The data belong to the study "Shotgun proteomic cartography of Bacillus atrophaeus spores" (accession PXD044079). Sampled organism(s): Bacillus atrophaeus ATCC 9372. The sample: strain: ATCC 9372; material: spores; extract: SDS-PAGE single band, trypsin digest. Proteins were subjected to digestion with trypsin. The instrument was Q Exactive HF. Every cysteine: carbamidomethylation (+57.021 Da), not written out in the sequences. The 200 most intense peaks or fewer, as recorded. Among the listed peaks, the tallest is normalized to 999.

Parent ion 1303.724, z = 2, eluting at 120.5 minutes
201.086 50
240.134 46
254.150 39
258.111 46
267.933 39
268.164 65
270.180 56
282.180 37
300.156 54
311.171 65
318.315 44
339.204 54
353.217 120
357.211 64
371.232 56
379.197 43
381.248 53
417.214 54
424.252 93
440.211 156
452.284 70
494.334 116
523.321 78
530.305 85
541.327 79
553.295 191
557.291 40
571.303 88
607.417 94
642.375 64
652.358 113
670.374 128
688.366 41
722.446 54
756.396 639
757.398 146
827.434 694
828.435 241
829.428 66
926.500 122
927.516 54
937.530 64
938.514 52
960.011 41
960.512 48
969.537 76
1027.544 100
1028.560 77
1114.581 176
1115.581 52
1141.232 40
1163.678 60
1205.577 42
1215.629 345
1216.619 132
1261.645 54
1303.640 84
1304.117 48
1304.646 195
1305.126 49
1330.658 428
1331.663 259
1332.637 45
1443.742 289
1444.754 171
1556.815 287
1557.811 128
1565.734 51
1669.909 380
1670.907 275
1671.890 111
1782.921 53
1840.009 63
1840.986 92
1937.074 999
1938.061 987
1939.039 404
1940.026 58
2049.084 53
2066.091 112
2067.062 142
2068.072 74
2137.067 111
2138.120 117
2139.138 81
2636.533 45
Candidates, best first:
1) GLVSLAEPGILLIDTSTVAPELNQR, probability 0.99
Monoisotopic mass: 2605.4327 Da | Intensity explained: 69% | Bond coverage: 17 of 24 | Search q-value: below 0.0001 | Source protein: 3-hydroxyisobutyrate dehydrogenase (BATR1942_02815, A0ABM5LUM6) | Protein positions: 80-104 | Stretches of unproven order: G1-V3, L5-A6, G9-I10, P20-E21, N23-R25
Ions assigned: 201.09: int. AE | 268.16: int. PGI | 270.18: b3 | 339.20: b4-H2O | 357.21: b4 | 381.25: int. PGIL | 417.21: y3 | 452.28: b5-H2O | 494.33: int. PGILL | 523.32: b6-H2O | 530.31: y4 | 541.33: b6 | 607.42: int. PGILLI | 642.38: a7 | 652.36: b7-H2O | 670.37: b7 | 756.40: y6 | 757.40: y6+i | 827.43: y7 | 828.44: y7+i | 926.50: y8 | 937.53: b10 | 1027.54: y9 | 1114.58: y10 | 1115.58: y10+i | 1163.68: b12 | 1215.63: y11 | 1330.66: y12 | 1331.66: y12+i | 1443.74: y13 | 1444.75: y13+i | 1556.82: y14 | 1557.81: y14+i | 1669.91: y15 | 1670.91: y15+i | 1840.01: y17 | 1937.07: y18 | 1938.06: y18+i | 2049.08: y19-NH3 | 2066.09: y19